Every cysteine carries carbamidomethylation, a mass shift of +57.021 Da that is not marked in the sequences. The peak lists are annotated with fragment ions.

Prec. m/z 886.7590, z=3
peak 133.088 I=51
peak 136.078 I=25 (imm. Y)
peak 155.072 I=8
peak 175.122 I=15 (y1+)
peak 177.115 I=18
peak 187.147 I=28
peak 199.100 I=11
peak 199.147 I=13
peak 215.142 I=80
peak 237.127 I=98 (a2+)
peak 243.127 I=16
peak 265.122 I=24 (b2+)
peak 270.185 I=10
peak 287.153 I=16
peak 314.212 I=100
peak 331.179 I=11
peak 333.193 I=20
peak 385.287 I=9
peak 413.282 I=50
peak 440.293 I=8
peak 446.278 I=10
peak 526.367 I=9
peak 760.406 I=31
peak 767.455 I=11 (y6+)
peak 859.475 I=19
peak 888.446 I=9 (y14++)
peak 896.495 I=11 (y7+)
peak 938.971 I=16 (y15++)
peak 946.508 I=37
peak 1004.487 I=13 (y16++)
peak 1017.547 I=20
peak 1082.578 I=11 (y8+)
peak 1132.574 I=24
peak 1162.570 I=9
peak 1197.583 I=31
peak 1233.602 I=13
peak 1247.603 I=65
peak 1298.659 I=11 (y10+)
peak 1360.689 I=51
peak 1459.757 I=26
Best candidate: TYSGNQMTTTQFTDWESTLYKR (confidence 0.90)
Modifications: none | Formula: C116H172N30O40S | Precursor mass error: +18.2 ppm | Share of listed intensity explained: 24% | Neutral mass: 2657.255 Da | Residues the ladder does not order: T1-Y2, S3-Q6, T9-F12, T13-D14, S17-K21
Likely interfering peptide: TLVVIDDASVNAEISAR, 2+, precursor 886.98. Ions: 215.14 [b2+]; 314.21 [b3+]; 333.19 [y3+]; 413.28 [b4+]; 446.28 [y4+]; 526.37 [b5+]; 760.41 [y7+]; 859.48 [y8+]; 946.51 [y9+]; 1017.55 [y10+]; 1132.57 [y11+]; 1247.60 [y12+]; 1360.69 [y13+]; 1459.76 [y14+]

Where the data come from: Proteolytic enzyme: trypsin. The peptide ions were fragmented by HCD; the mass spectrometer was Q Exactive HF-X.